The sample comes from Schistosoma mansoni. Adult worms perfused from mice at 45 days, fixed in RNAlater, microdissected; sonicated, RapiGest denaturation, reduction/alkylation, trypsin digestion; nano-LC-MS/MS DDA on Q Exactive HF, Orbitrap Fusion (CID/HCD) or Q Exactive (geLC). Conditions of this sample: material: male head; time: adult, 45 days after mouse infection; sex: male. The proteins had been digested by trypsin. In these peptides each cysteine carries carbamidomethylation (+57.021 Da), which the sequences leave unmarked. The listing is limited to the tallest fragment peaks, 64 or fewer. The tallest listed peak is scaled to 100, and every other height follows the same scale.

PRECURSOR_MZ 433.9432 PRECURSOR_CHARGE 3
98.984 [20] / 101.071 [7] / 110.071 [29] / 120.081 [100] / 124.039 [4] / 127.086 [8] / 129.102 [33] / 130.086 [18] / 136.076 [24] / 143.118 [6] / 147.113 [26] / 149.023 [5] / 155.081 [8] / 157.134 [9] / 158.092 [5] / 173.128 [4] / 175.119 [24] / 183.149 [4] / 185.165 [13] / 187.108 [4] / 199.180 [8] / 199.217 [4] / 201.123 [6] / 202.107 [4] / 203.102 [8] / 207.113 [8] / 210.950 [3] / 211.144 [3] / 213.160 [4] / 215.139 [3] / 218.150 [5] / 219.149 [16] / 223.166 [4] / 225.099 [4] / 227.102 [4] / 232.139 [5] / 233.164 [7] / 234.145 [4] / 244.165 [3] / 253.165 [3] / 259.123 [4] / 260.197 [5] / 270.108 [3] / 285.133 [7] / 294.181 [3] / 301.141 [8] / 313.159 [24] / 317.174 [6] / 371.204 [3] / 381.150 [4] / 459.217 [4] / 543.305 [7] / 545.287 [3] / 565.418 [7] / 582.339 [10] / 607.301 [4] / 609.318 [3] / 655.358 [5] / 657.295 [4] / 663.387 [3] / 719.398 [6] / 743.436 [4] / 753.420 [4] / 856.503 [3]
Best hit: IIRPLFTQLAK
Match probability: 60%
Other candidates: nothing close
Neutral mass: 1298.808 Da
Assigned peaks: 101.071 = Q immonium, 120.081 = F immonium, 129.102 = y1-H2O, 130.086 = y1-NH3, 147.113 = y1, 199.180 = a2, 201.123 = y2-NH3, 218.150 = y2, 543.305 = y5-NH3